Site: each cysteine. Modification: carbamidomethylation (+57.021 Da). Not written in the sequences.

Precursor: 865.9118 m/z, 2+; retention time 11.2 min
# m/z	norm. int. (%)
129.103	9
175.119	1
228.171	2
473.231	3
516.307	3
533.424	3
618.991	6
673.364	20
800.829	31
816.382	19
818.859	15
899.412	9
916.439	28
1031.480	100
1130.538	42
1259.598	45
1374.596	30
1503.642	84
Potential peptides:
- VKEDEVDQDEQIQR - 99%
Elemental formula: C70H115N21O30
Theoretical neutral mass: 1729.8119 Da
Error: -1.6 ppm
Explained intensity: 85%
Cleavages seen: 9 of 13
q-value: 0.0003
Observed mass: 1729.809 Da
Ion assignments: 175.119 -> y1; 228.171 -> b2; 673.364 -> y5; 816.382 -> y13 2+; 899.412 -> y7-NH3; 916.439 -> y7; 1031.480 -> y8; 1130.538 -> y9; 1259.598 -> y10; 1374.596 -> y11; 1503.642 -> y12

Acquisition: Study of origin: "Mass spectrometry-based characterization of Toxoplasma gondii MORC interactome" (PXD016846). Organisms in this study: Toxoplasma gondii RH and Toxoplasma gondii PRU. Experimental condition: genotype: HA-Flag-tagged MORC, ku80 knockout; material: parasite cell extract, affinity purified eluate gel band; treatment: anti-FLAG pull-down of MORC. The protease here was trypsin.